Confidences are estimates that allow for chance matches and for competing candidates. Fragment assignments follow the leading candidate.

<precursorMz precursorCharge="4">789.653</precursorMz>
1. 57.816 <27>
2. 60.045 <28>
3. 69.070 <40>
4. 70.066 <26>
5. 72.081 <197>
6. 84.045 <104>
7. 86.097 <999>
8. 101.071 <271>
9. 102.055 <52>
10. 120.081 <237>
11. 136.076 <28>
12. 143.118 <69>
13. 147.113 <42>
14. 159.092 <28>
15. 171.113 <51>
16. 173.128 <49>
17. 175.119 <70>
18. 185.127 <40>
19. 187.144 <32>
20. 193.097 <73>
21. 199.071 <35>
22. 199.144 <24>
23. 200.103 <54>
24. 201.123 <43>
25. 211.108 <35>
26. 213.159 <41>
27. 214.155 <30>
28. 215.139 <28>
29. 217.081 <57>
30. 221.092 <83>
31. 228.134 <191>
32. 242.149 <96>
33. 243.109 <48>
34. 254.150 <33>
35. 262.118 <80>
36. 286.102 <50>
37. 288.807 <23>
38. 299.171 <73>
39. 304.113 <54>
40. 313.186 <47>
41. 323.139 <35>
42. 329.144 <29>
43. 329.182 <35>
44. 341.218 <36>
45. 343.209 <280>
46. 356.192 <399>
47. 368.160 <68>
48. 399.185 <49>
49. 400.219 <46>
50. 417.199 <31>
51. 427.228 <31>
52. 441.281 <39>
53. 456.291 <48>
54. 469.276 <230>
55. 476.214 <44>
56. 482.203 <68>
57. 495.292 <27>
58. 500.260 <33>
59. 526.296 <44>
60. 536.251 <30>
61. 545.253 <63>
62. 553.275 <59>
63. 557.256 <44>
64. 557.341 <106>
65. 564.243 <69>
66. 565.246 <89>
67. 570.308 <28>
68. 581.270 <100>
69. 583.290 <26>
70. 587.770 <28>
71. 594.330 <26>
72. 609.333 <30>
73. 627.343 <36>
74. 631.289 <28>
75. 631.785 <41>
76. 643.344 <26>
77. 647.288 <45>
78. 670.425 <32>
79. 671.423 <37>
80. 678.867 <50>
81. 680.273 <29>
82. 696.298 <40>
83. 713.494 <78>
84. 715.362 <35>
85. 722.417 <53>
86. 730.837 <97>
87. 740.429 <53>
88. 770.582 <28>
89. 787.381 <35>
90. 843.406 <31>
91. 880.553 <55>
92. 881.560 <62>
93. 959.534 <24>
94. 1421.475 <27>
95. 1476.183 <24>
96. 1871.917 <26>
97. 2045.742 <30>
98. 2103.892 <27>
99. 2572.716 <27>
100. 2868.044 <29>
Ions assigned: y1 = 175.12, y4 = 500.26, y5 = 647.29, y10(2+) = 587.77, y11(2+) = 631.29, y13(2+) = 730.84, y14(2+) = 787.38, y17 = 1871.92, b2 = 228.13, b3 = 356.19, b4 = 469.28, b5 = 526.30, b6 = 627.34, b7 = 740.43, y5-64 = 583.29, b2-17 = 211.11, b6-18 = 609.33, b7-18 = 722.42, a4 = 441.28, internal SES-18 = 286.10, internal QIG = 299.17, internal SES = 304.11, internal IQA = 313.19, internal SIQ = 329.18, internal VQL = 341.22, internal QIGT = 400.22, internal ISES = 417.20, internal QAVQ = 427.23, immonium S = 60.05, immonium V = 72.08, immonium E-18 = 84.05, immonium L/I = 86.10, immonium Q = 101.07, immonium E = 102.06, immonium W = 159.09, y11(2+) isotope = 631.79
Proposed sequence: INQIGTISESIQAVQLAQSNGWGIM[+15.9949]TSHR
Confidence: 99%
Next best: nothing close
Elemental formula: C134H219N41O45S
Theoretical neutral mass: 3154.5829 Da
Cleavages seen: 14 of 28
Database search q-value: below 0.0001
Protein match: phosphopyruvate hydratase (CNAG_03072, J9VGV0)
Residues: 346-374
Species: Cryptococcus neoformans
Measured neutral mass: 3154.583 Da
Order taken from the database: I1-N2, S8-Q12, A13-Q15, A17-Q18, N20-I24, T26-H28

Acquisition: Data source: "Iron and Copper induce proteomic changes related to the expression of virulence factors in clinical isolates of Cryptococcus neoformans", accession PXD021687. The biological source of the sample is Cryptococcus neoformans VNI. The sample: strain: clinical isolate 2807 (VNI); material: cytoplasmic protein extract of yeast cells; medium: minimal medium. Digestion enzyme: trypsin. Data were collected on Q Exactive HF.